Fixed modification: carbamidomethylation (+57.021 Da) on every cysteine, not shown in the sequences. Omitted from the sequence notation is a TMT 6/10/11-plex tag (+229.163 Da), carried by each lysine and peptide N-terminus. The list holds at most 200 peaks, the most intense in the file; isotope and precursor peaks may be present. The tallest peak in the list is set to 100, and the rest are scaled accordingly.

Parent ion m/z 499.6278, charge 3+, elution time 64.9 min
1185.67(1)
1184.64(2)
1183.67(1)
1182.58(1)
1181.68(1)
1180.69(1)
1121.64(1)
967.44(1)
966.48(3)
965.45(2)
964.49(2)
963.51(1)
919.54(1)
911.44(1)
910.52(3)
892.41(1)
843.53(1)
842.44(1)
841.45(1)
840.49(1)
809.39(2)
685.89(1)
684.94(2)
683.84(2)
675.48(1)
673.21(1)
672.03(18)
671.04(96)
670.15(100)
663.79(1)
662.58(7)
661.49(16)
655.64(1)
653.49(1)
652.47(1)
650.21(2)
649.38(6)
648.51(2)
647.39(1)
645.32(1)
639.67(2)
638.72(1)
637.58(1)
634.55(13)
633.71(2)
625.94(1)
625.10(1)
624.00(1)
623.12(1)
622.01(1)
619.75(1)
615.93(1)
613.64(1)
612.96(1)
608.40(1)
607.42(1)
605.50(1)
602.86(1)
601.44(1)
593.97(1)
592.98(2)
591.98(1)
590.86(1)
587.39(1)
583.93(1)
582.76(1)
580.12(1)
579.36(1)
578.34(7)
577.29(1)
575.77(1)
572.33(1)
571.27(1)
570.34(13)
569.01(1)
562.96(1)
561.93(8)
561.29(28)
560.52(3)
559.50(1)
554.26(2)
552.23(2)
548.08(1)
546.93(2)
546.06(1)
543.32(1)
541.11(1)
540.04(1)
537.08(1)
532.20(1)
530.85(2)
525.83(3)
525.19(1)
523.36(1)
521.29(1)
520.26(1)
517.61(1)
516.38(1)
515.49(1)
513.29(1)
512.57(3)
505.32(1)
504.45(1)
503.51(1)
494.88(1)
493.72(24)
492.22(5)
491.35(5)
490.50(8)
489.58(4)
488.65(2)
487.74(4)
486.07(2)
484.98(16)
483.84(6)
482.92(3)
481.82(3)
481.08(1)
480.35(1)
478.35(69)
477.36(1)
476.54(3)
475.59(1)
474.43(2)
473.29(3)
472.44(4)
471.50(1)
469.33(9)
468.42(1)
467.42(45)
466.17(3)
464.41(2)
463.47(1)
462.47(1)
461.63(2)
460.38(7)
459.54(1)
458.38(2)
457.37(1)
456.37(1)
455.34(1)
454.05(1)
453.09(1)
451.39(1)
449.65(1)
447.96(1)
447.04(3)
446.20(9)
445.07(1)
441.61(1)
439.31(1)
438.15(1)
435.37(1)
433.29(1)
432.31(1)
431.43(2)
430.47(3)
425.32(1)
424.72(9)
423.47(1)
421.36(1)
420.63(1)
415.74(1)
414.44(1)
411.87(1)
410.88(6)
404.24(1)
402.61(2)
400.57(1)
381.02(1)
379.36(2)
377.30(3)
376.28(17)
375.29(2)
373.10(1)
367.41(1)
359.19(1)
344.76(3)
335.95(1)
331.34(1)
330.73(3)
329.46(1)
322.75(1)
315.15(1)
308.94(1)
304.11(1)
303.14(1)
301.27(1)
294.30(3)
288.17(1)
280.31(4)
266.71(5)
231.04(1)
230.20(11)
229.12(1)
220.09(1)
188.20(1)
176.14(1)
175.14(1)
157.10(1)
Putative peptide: KTCASDK, 99%
Elemental formula: C55[13C]12H116N13[15N]3O19S
Calculated monoisotopic mass: 1495.8637 Da
Matched intensity: 15%
Backbone bonds with an ion: 5 of 6
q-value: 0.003
Protein match: Unconventional myosin-Id (Myo1d, Q63357)
Fragment ions: 294.30 = b1++ | 344.76 = b2++ | 376.28 = y1 | 377.30 = y1 isotope | 424.72 = b3++ | 460.38 = b4++ | 493.72 = precursor-H2O+++ | 561.29 = b6++ or y3-NH3 | 578.34 = y3 | 579.36 = y3 isotope | 649.38 = y4 | 650.21 = y4 isotope | 809.39 = y5 | 910.52 = y6 | 911.44 = y6 isotope

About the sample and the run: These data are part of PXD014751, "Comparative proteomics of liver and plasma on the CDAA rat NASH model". The sample derives from Rattus norvegicus. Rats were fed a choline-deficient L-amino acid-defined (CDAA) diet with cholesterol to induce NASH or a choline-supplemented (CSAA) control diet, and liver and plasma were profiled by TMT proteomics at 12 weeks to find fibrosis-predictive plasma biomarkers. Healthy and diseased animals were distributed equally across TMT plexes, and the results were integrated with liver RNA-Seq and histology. Recorded for this sample: strain: Han Wistar (RjHan:WI); time: 12 weeks on diet; diet: CDAA and CSAA animals mixed in one TMT plex. Enzyme used for proteolysis: trypsin. MS2 spectra: CID, acquired on Orbitrap Fusion Lumos. Fragment tolerance: 0.5 m/z.